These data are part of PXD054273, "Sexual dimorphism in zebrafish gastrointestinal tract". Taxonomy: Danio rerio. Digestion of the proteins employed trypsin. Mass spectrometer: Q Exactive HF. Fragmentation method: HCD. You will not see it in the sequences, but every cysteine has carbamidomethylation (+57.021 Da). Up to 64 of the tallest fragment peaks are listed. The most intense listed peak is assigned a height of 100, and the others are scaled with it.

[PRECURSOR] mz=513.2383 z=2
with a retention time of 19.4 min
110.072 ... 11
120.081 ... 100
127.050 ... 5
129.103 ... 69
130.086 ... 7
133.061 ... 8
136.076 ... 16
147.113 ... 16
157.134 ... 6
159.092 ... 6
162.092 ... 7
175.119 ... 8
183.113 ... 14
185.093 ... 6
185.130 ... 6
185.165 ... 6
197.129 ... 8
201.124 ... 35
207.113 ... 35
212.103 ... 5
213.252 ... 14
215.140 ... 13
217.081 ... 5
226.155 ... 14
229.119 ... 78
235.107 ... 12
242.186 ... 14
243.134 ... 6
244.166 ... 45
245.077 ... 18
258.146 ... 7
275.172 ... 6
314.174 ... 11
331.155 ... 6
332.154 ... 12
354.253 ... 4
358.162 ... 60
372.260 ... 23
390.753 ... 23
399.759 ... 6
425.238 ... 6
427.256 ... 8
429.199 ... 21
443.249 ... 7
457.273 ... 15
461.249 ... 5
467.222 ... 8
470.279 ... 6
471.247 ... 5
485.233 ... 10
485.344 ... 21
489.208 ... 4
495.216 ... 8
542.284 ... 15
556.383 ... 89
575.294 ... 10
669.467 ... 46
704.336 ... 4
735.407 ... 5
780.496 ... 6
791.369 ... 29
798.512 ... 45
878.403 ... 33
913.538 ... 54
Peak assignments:
mz,ion
147.113,y1
275.172,y2
461.249,y3
575.294,y4
704.336,y5
791.369,y6
878.403,y7
235.107,b2
129.103,y1-18
130.086,y1-17
258.146,y2-17
207.113,a2
120.081,Imm-F
159.092,Imm-W
Likeliest peptide: FSSENWQK (high, 99%)
Formula: C46H64N12O15
Bond coverage: 7 of 7
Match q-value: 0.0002
From protein: Uncharacterized protein (abhd14b, A0AC58JQR8)
Location: 45-52
Observed mass: 1024.462 Da
Probably co-isolated: LDEIALKPK [z=2] - b2 229.119, y2 244.166, b3 358.162, y3 372.260, b4 471.247, y4 485.344, b5 542.284, y5 556.383, y6 669.467, y7 798.512, y8 913.538